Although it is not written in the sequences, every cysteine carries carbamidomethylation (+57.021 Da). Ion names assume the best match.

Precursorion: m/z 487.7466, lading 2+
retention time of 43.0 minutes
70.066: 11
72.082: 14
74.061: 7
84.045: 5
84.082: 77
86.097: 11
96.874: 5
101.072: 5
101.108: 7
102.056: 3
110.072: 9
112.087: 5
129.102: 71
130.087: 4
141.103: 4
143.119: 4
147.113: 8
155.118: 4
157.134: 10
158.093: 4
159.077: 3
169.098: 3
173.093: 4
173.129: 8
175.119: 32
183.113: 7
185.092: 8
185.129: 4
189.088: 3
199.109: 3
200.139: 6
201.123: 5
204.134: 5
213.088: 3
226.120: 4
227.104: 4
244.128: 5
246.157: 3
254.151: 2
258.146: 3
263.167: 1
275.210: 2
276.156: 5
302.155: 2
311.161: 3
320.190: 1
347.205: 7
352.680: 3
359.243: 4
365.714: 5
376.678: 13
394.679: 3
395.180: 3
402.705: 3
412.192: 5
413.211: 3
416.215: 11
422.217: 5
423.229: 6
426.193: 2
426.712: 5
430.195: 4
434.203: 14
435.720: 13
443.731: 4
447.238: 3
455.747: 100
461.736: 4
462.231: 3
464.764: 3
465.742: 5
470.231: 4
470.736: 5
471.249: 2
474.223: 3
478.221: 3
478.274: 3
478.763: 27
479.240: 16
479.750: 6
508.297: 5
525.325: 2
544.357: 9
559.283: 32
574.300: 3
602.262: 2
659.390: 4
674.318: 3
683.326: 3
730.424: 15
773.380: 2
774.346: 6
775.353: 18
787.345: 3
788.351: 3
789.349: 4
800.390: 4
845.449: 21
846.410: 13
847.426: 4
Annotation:
175.119	y1+ +R
246.157	y2+ +A
347.205	y3+ +T
462.231	y4+ +D
559.283	y5+ +P
674.318	y6+ +D
775.353	y7+ +T
846.410	y8+ +A
200.139	b2+ +KA
416.215	b4+ +TD
800.390	b8+
158.093	y1-NH3+
183.113	b2-NH3+
101.108	a1+
479.240	precursor-NH3++
70.066	imm. P
74.061	imm. T
84.082	imm. K-NH3
112.087	imm. R-NH3
Peptide: KATDPDTAR [fairly confident]
Theoretical neutral mass: 973.4829 Da; Bonds covered: 8 of 8; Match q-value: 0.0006; Neutral mass: 973.479 Da

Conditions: The sample: organism: Synechococcus; treatment: cyanophage infection. Proteolysis was carried out with trypsin. The mass spectrometer used was Q Exactive, with HCD as the fragmentation method.